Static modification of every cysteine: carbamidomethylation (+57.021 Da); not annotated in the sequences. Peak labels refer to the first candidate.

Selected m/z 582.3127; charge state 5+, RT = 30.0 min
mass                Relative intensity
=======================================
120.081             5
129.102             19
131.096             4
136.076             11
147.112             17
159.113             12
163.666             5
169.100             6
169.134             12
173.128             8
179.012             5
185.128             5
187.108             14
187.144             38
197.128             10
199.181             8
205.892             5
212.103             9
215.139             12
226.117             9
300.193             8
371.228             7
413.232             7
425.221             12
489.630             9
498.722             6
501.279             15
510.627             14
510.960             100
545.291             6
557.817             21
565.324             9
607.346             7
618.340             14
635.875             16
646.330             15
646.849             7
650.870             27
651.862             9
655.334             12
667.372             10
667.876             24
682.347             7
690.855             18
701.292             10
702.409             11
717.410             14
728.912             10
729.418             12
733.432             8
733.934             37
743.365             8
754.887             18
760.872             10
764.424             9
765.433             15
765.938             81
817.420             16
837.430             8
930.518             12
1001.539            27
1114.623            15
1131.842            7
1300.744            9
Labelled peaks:
- 650.870: y12^2
- 1001.539: y9
- 557.817: y10^2
- 129.102: y1-H2O
- 754.887: b15^2
- 690.855: b13^2
- 147.112: y1
- 817.420: y7
- 501.279: y9^2
- 646.330: b12-H2O^2
- 1114.623: y10
- 729.418: y14^2 iso1
- 930.518: y8
- 655.334: b12^2
- 728.912: y14^2
- 764.424: y15^2
- 1300.744: y12
- 565.324: y5
- 300.193: internal SVI
- 682.347: b13-NH3^2
- 607.346: y11^2
- 413.232: b3
- 371.228: internal SVIA
- 120.081: imm. F
Proposed sequence: KHFNTGPKPNSTAAGVSVIALDHGFTIK
Estimated probability: 90%
Elemental formula: C131H207N37O38 | Precursor error: -4.5 ppm | Intensity explained: 35% | Cleavages seen: 13 of 27 | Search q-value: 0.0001 | Precursor neutral mass: 2906.527 Da | Residues whose order the peaks leave open: K1-F3, N4-T12, D22-H23, G24-I27

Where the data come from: Sample organism: Homo sapiens. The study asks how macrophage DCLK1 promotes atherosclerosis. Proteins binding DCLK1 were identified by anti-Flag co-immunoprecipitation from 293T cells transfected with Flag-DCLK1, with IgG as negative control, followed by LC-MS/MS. Sample details: strain: HEK293T; material: cell lysate immunoprecipitate; genotype: Flag-DCLK1 overexpression; extract: co-immunoprecipitation. Peptides were produced with trypsin as the protease. The fragmentation method was HCD, and the measurements were made on Q Exactive Plus.